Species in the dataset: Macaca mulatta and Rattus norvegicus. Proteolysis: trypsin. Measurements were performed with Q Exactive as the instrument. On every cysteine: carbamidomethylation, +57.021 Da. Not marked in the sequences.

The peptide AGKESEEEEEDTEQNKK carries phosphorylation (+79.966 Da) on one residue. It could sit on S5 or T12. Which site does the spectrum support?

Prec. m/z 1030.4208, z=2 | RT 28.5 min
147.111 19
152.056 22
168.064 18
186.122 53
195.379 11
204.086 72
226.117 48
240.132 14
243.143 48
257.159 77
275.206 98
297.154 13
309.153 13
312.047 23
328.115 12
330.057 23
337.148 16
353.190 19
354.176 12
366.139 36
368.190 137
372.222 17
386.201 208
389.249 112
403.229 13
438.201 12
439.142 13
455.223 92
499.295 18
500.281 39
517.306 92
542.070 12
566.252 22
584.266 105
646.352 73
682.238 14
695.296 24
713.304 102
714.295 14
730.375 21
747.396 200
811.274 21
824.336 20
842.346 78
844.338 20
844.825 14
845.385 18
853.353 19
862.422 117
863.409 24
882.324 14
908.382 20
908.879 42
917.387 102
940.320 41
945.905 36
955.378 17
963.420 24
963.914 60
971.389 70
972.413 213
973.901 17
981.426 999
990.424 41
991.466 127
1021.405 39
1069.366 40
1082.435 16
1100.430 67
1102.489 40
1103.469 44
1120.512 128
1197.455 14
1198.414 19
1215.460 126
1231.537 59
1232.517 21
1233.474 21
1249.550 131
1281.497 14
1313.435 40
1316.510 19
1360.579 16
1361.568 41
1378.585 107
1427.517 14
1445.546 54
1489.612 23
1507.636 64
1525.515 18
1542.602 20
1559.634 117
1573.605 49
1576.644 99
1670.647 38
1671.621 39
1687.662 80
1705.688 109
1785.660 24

When tested against y6 at 747.396, y9 at 1120.512 and y10 at 1249.550, the placement at S5 holds and the placement at T12 does not. Answer: S5 (AGKES(+79.97)EEEEEDTEQNKK).

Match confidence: firm
What each peak is: y1 at 147.111 | internal GK at 186.122 | b3-NH3 at 240.132 | internal NK at 243.143 | b3 at 257.159 | y2 at 275.206 | b4-H2O at 368.190 | y3-NH3 at 372.222 | b4 at 386.201 | y3 at 389.249 | b5-H3PO4 at 455.223 | y4-H2O at 499.295 | y4-NH3 at 500.281 | y4 at 517.306 | b6-H3PO4 at 584.266 | y5 at 646.352 | b6 at 682.238 | b7-H3PO4 at 713.304 | y6-NH3 at 730.375 | y6 at 747.396 | b7 at 811.274 | b8-H3PO4 at 842.346 | b15-H3PO4(2+) at 844.338 | y7-NH3 at 845.385 | y14-H3PO4(2+) at 853.353 | y7 at 862.422 | b16-H3PO4(2+) at 908.382 | b16-H3PO4(2+)+i at 908.879 | y15-H3PO4(2+) at 917.387 | b8 at 940.320 | y16-H3PO4(2+) at 945.905 | b9-H3PO4 at 971.389 | precursor-H3PO4(2+) at 981.426 | y8 at 991.466 | precursor-H2O(2+) at 1021.405 | b9 at 1069.366 | b10-H3PO4 at 1100.430 | y9-H2O at 1102.489 | y9-NH3 at 1103.469 | y9 at 1120.512 | b10 at 1198.414 | b11-H3PO4 at 1215.460 | y10-H2O at 1231.537 | y10-NH3 at 1232.517 | y10 at 1249.550 | b11 at 1313.435 | b12-H3PO4 at 1316.510 | y11-H2O at 1360.579 | y11-NH3 at 1361.568 | y11 at 1378.585 | b13-H3PO4 at 1445.546 | y12-H2O at 1489.612 | y12 at 1507.636 | b13-H2O at 1525.515 | b14-H3PO4 at 1573.605 | y13-H3PO4 at 1576.644 | b15-H3PO4 at 1687.662 | y14-H3PO4 at 1705.688